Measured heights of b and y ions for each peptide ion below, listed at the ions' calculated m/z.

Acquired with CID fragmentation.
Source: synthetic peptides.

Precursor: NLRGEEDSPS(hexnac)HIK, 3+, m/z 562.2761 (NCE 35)
<pre>
	m/z=228.134; relInt=1.0; ion=b2
	m/z=260.197; relInt=6.0; ion=y2
	m/z=350.175; relInt=4.0; ion=b6²⁺
	m/z=384.235; relInt=5.0; ion=b3
	m/z=392.714; relInt=29.0; ion=y5²⁺
	m/z=397.256; relInt=5.0; ion=y3
	m/z=407.688; relInt=7.0; ion=b7²⁺
	m/z=436.230; relInt=90.0; ion=y6²⁺
	m/z=451.204; relInt=31.0; ion=b8²⁺
	m/z=493.743; relInt=21.0; ion=y7²⁺
	m/z=499.731; relInt=5.0; ion=b9²⁺
	m/z=570.299; relInt=11.0; ion=b5
	m/z=651.296; relInt=3.0; ion=y10²⁺
	m/z=687.367; relInt=6.0; ion=y4
	m/z=699.342; relInt=16.0; ion=b6
	m/z=713.316; relInt=15.0; ion=b11²⁺
	m/z=729.347; relInt=10.0; ion=y11²⁺
	m/z=769.858; relInt=22.0; ion=b12²⁺
	m/z=784.420; relInt=31.0; ion=y5
	m/z=785.889; relInt=10.0; ion=y12²⁺
	m/z=814.369; relInt=100.0; ion=b7
	m/z=871.452; relInt=4.0; ion=y6
	m/z=901.401; relInt=19.0; ion=b8
	m/z=986.479; relInt=3.0; ion=y7
</pre>

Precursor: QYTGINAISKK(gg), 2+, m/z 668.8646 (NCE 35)
<pre>
	m/z=261.156; relInt=4.0; ion=y1
	m/z=292.129; relInt=1.0; ion=b2
	m/z=389.251; relInt=3.0; ion=y2
	m/z=476.283; relInt=13.0; ion=y3
	m/z=523.304; relInt=2.0; ion=y9²⁺
	m/z=563.282; relInt=1.0; ion=b5
	m/z=589.367; relInt=7.0; ion=y4
	m/z=660.404; relInt=100.0; ion=y5
	m/z=774.447; relInt=14.0; ion=y6
	m/z=861.446; relInt=1.0; ion=b8
	m/z=887.531; relInt=1.0; ion=y7
	m/z=944.552; relInt=3.0; ion=y8
	m/z=1045.600; relInt=4.0; ion=y9
	m/z=1076.573; relInt=1.0; ion=b10
</pre>

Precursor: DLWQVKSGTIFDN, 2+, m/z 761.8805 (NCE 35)
<pre>
	m/z=229.118; relInt=1.0; ion=b2
	m/z=248.088; relInt=5.0; ion=y2
	m/z=395.156; relInt=13.0; ion=y3
	m/z=415.198; relInt=8.0; ion=b3
	m/z=429.229; relInt=3.0; ion=b7²⁺
	m/z=441.222; relInt=3.0; ion=y8²⁺
	m/z=508.240; relInt=10.0; ion=y4
	m/z=543.256; relInt=8.0; ion=b4
	m/z=564.806; relInt=2.0; ion=b10²⁺
	m/z=609.288; relInt=2.0; ion=y5
	m/z=638.340; relInt=13.0; ion=b11²⁺
	m/z=642.325; relInt=26.0; ion=b5
	m/z=647.825; relInt=40.0; ion=y11²⁺
	m/z=666.309; relInt=3.0; ion=y6
	m/z=695.854; relInt=100.0; ion=b12²⁺
	m/z=704.367; relInt=6.0; ion=y12²⁺
	m/z=753.341; relInt=19.0; ion=y7
	m/z=770.420; relInt=2.0; ion=b6
	m/z=857.452; relInt=2.0; ion=b7
	m/z=881.436; relInt=15.0; ion=y8
	m/z=914.473; relInt=1.0; ion=b8
	m/z=980.505; relInt=9.0; ion=y9
	m/z=1015.521; relInt=3.0; ion=b9
	m/z=1108.563; relInt=1.0; ion=y10
	m/z=1128.605; relInt=29.0; ion=b10
	m/z=1275.673; relInt=20.0; ion=b11
	m/z=1294.643; relInt=3.0; ion=y11
	m/z=1390.700; relInt=5.0; ion=b12
</pre>

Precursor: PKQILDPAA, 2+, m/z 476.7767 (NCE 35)
<pre>
	m/z=161.092; relInt=3.0; ion=y2
	m/z=226.155; relInt=7.0; ion=b2
	m/z=258.145; relInt=80.0; ion=y3
	m/z=348.208; relInt=1.0; ion=b6²⁺
	m/z=354.214; relInt=7.0; ion=b3
	m/z=373.172; relInt=66.0; ion=y4
	m/z=396.734; relInt=9.0; ion=b7²⁺
	m/z=432.253; relInt=61.0; ion=b8²⁺
	m/z=467.298; relInt=53.0; ion=b4
	m/z=486.256; relInt=5.0; ion=y5
	m/z=580.382; relInt=69.0; ion=b5
	m/z=599.340; relInt=5.0; ion=y6
	m/z=695.409; relInt=100.0; ion=b6
	m/z=727.398; relInt=6.0; ion=y7
	m/z=792.461; relInt=2.0; ion=b7
	m/z=855.493; relInt=2.0; ion=y8
	m/z=863.499; relInt=2.0; ion=b8
</pre>

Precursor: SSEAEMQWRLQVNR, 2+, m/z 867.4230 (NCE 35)
<pre>
	m/z=289.162; relInt=3.2; ion=y2
	m/z=304.114; relInt=2.1; ion=b3
	m/z=375.151; relInt=3.2; ion=b4
	m/z=388.230; relInt=7.4; ion=y3
	m/z=486.280; relInt=7.4; ion=y7²⁺
	m/z=504.194; relInt=4.3; ion=b5
	m/z=516.289; relInt=13.8; ion=y4
	m/z=550.310; relInt=4.3; ion=y8²⁺
	m/z=609.782; relInt=1.1; ion=b10²⁺
	m/z=615.830; relInt=45.8; ion=y9²⁺
	m/z=629.373; relInt=30.9; ion=y5
	m/z=635.234; relInt=3.2; ion=b6
	m/z=680.351; relInt=3.2; ion=y10²⁺
	m/z=715.870; relInt=100.0; ion=y11²⁺
	m/z=723.346; relInt=1.1; ion=b12²⁺
	m/z=763.293; relInt=4.3; ion=b7
	m/z=780.391; relInt=9.6; ion=y12²⁺
	m/z=785.474; relInt=5.3; ion=y6
	m/z=823.907; relInt=6.4; ion=y13²⁺
	m/z=949.372; relInt=4.3; ion=b8
	m/z=971.553; relInt=2.1; ion=y7
	m/z=1105.473; relInt=16.0; ion=b9
	m/z=1218.557; relInt=6.4; ion=b10
	m/z=1346.616; relInt=11.7; ion=b11
	m/z=1445.684; relInt=8.5; ion=b12
	m/z=1559.727; relInt=18.1; ion=b13
</pre>